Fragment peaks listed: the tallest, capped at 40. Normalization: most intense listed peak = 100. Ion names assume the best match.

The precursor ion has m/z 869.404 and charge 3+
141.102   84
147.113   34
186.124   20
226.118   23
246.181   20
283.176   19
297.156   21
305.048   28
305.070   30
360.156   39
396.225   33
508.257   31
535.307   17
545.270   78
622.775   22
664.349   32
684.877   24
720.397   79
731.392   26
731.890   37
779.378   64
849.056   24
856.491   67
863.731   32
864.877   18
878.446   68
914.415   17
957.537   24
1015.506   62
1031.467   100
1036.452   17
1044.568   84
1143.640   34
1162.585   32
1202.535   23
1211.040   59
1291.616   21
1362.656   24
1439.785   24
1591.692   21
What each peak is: y18++ at 1031.47 | b4+ at 545.27 | y8+ at 878.45 | y7+ at 779.38 | y9+ at 1015.51 | y21++ at 1211.04 | int. PFD at 360.16 | y1+ at 147.11 | precursor-NH3+++ at 863.73 | y6+ at 664.35 | y9++ at 508.26 | y12+ at 1362.66 | y21-NH3++ at 1202.54 | b10++ at 622.78 | y11+ at 1291.62 | b13+ at 1591.69 | y2+ at 246.18 | b2+ at 283.18 | b14++ at 864.88 | b17++ at 1036.45 | y5+ at 535.31 | b15++ at 914.42
Match: K[Carbamidomethyl]PFDPENTEEAEFHVDESTTVK (toss-up) or [Carbamidomethyl]-KPFDPENTEEAEFHVDESTTVK (long shot)
The site of the modification is ambiguous.

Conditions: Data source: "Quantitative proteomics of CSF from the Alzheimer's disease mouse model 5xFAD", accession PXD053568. Species sampled: Mus musculus. Sample details: material: cerebrospinal fluid. The protease here was trypsin. The measurements used Q Exactive HF as the mass spectrometer and HCD for fragmentation.